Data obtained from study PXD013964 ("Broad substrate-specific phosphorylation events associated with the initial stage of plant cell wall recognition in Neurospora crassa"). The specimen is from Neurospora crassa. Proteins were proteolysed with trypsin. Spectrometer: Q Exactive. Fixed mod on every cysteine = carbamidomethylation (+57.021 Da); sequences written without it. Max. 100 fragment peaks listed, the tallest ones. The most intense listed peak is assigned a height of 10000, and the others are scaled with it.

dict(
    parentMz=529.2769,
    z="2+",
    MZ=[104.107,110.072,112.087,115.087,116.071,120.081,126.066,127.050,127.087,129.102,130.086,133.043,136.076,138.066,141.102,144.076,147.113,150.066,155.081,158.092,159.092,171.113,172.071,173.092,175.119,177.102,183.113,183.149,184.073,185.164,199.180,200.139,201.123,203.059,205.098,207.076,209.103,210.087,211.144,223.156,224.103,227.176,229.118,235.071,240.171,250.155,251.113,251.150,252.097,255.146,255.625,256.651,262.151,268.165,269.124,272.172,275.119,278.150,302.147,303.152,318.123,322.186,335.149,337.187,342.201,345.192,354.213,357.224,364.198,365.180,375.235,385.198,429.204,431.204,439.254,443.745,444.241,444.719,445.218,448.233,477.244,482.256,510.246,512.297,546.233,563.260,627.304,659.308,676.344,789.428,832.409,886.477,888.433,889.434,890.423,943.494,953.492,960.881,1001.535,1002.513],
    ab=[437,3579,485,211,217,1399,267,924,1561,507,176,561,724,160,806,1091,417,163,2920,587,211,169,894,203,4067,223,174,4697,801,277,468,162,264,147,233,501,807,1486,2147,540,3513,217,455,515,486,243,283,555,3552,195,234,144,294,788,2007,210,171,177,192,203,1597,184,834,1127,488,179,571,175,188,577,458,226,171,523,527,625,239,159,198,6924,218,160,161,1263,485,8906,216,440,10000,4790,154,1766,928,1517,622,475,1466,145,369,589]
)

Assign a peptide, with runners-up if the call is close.
NGPLIDLCR (confidence 99%)

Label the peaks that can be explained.
| m/z | ion |
|---|---|
| 112.087 | imm(R-NH3) |
| 127.087 | GP-CO internal |
| 133.043 | imm(C(cam)) |
| 144.076 | a2 |
| 155.081 | GP internal |
| 158.092 | y1-NH3 |
| 172.071 | b2 |
| 175.119 | y1 |
| 183.149 | PL-CO internal |
| 199.180 | LI-CO internal |
| 201.123 | ID-CO internal |
| 211.144 | PL internal |
| 227.176 | LI internal |
| 229.118 | ID internal |
| 251.113 | b3-H2O |
| 252.097 | b3-NH3 |
| 268.165 | GPL internal |
| 269.124 | b3 |
| 318.123 | y2-NH3 |
| 335.149 | y2 |
| 342.201 | LID internal |
| 364.198 | b4-H2O |
| 365.180 | b4-NH3 |
| 431.204 | y3-NH3 |
| 439.254 | PLID internal |
| 443.745 | y7++ |
| 448.233 | y3 |
| 546.233 | y4-NH3 |
| 563.260 | y4 |
| 676.344 | y5 |
| 789.428 | y6 |
| 886.477 | y7 |
| 943.494 | y8 |